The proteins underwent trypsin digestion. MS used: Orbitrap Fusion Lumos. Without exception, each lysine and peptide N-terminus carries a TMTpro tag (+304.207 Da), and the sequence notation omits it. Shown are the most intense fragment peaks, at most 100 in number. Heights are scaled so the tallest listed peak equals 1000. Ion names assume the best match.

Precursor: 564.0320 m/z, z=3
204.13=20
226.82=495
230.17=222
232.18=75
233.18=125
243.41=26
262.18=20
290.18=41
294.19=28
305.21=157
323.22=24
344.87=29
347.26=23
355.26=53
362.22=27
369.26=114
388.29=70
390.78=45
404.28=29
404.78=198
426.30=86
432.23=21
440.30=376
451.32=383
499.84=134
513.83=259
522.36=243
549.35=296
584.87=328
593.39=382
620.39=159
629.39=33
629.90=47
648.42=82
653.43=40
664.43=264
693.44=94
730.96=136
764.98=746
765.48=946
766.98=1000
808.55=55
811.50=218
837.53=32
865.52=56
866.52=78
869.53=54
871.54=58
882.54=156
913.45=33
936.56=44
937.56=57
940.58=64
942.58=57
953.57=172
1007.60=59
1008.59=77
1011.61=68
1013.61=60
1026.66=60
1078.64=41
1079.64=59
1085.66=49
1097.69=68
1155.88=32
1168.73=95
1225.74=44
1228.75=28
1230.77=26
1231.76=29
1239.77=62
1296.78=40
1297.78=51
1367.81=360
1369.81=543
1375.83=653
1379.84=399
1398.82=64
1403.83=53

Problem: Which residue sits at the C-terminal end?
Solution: Lysine (K).

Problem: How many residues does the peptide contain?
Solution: Length: 8 residues.

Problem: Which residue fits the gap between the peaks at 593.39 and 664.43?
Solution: The distance between the peaks is 71.04, which fits the residue mass of alanine (A), 71.04.

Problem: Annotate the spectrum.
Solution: 451.32 is y1+ +K, 522.36 is y2+ +A, 593.39 is y3+ +A, 664.43 is y4+ +A, 811.50 is y5+ +F, 882.54 is y6+ +A, 953.57 is y7+ +A, 369.26 is b1++ +K, 808.55 is b2+ +A, 404.78 is b2++, 440.30 is b3++ +A, 1026.66 is b4+ +F, 513.83 is b4++, 1097.69 is b5+ +A, 549.35 is b5++, 1168.73 is b6+ +A, 584.87 is b6++, 1239.77 is b7+ +A, 620.39 is b7++, 305.21 is intact tag

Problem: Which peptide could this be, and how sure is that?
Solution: KAAFAAAK (very strong, 99%)